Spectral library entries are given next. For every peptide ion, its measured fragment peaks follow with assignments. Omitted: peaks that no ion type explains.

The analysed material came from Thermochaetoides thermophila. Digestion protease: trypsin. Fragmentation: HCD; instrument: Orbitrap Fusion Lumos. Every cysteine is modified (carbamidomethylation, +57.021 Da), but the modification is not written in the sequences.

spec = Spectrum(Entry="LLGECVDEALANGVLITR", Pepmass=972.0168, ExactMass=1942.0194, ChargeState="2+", peak_list=[
    (187.071, 4, "internal GE"),
    (199.180, 19, "a2"),
    (227.175, 15, "b2"),
    (232.111, 5, "internal CV-28"),
    (260.106, 5, "internal CV"),
    (276.166, 13, "y2"),
    (284.196, 10, "b3"),
    (290.080, 6, "internal EC"),
    (300.155, 8, "internal LGE"),
    (316.114, 3, "internal DEA"),
    (347.101, 21, "internal GEC"),
    (375.133, 5, "internal CVD"),
    (385.244, 5, "a4"),
    (389.250, 13, "y3"),
    (413.239, 6, "b4"),
    (446.169, 5, "internal GECV"),
    (460.186, 5, "internal LGEC"),
    (502.334, 19, "y4"),
    (658.424, 16, "y6"),
    (672.340, 4, "b6"),
    (772.467, 32, "y7"),
    (787.364, 7, "b7"),
    (843.503, 67, "y8"),
    (956.587, 53, "y9"),
    (987.445, 4, "b9"),
    (1009.619, 3, "y10-18"),
    (1027.625, 50, "y10"),
    (1100.527, 3, "b10"),
    (1138.659, 6, "y11-18"),
    (1156.667, 42, "y11"),
    (1254.673, 5, "y12-17"),
    (1271.693, 100, "y12"),
    (1370.762, 41, "y13"),
    (1530.793, 40, "y14"),
    (1716.863, 23, "y16")
])
Posterior probability: 0.99

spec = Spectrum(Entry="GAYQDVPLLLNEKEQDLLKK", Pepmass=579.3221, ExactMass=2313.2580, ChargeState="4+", peak_list=[
    (183.149, 28, "internal PL-28"),
    (211.144, 24, "internal PL"),
    (244.093, 23, "internal QD"),
    (275.207, 13, "y2"),
    (292.129, 37, "b3"),
    (407.156, 26, "internal YQD"),
    (501.303, 10, "y8^2"),
    (501.373, 10, "y4"),
    (506.222, 11, "internal YQDV"),
    (535.214, 17, "b5"),
    (561.001, 87, "y14^3"),
    (565.821, 10, "y9^2"),
    (614.333, 17, "y10-17^2"),
    (622.845, 49, "y10^2"),
    (634.282, 18, "b6"),
    (679.387, 80, "y11^2"),
    (735.929, 94, "y12^2"),
    (792.473, 24, "y13^2"),
    (832.487, 13, "y14-17^2"),
    (840.998, 100, "y14^2"),
    (844.420, 10, "b8"),
    (873.502, 14, "y7"),
    (948.047, 22, "y16^2"),
    (957.499, 93, "b9"),
    (1001.603, 15, "y8"),
    (1244.688, 13, "y10")
])
Posterior probability: 0.99

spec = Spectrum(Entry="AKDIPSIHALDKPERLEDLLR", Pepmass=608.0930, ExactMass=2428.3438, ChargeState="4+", peak_list=[
    (183.112, 5, "b2-17"),
    (185.092, 5, "internal PS"),
    (200.139, 16, "b2"),
    (201.123, 21, "internal SI"),
    (209.103, 2, "internal HA"),
    (227.102, 2, "internal PE"),
    (229.118, 4, "internal DI"),
    (280.165, 5, "internal IPS-18"),
    (297.156, 3, "b3-18"),
    (298.176, 3, "internal IPS"),
    (315.166, 14, "b3"),
    (357.213, 2, "internal KDI"),
    (400.255, 6, "a4"),
    (401.287, 16, "y3"),
    (428.250, 6, "b4"),
    (431.742, 5, "b8^2"),
    (435.234, 4, "internal PSIH"),
    (437.213, 4, "internal HALD"),
    (457.773, 2, "y7^2"),
    (467.261, 3, "b9^2"),
    (506.272, 3, "internal PSIHA"),
    (516.313, 2, "y4"),
    (523.298, 3, "y13^3"),
    (568.984, 18, "y14^3"),
    (570.821, 6, "y9^2"),
    (590.333, 13, "y20^4"),
    (590.584, 13, "y20^4 13C"),
    (619.356, 2, "internal PSIHAL"),
    (634.869, 47, "y10^2"),
    (635.689, 5, "y16^3"),
    (668.041, 100, "y17^3"),
    (692.382, 11, "y11^2"),
    (705.735, 11, "y18^3"),
    (706.069, 18, "y18^3 13C"),
    (725.418, 3, "b7"),
    (744.078, 25, "y19^3"),
    (748.925, 19, "y12^2"),
    (784.443, 38, "y13^2"),
    (852.973, 28, "y14^2"),
    (909.515, 3, "y15^2"),
    (953.031, 11, "y16^2"),
    (1001.557, 31, "y17^2")
])
Posterior probability: 0.99

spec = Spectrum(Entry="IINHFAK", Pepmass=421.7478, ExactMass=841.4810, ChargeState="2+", peak_list=[
    (199.180, 96, "a2"),
    (200.140, 3, "y2-18"),
    (218.150, 12, "y2"),
    (224.114, 6, "internal NH-28"),
    (227.176, 14, "b2"),
    (228.133, 2, "internal IN"),
    (252.109, 49, "internal NH"),
    (257.139, 7, "internal HF-28"),
    (285.135, 18, "internal HF"),
    (308.663, 4, "y5^2"),
    (341.218, 2, "b3"),
    (356.172, 3, "internal HFA"),
    (356.692, 3, "y6-17^2"),
    (365.194, 12, "internal INH"),
    (365.217, 23, "y3"),
    (399.178, 44, "internal NHF"),
    (450.281, 5, "a4"),
    (470.214, 20, "internal NHFA"),
    (478.277, 5, "b4"),
    (484.266, 8, "y4-18"),
    (502.277, 25, "y4"),
    (512.262, 15, "internal INHF"),
    (597.352, 4, "a5"),
    (599.293, 29, "y5-17"),
    (616.319, 100, "y5"),
    (625.346, 4, "b5"),
    (696.381, 5, "b6"),
    (712.378, 12, "y6-17"),
    (729.403, 64, "y6")
])
Posterior probability: 0.99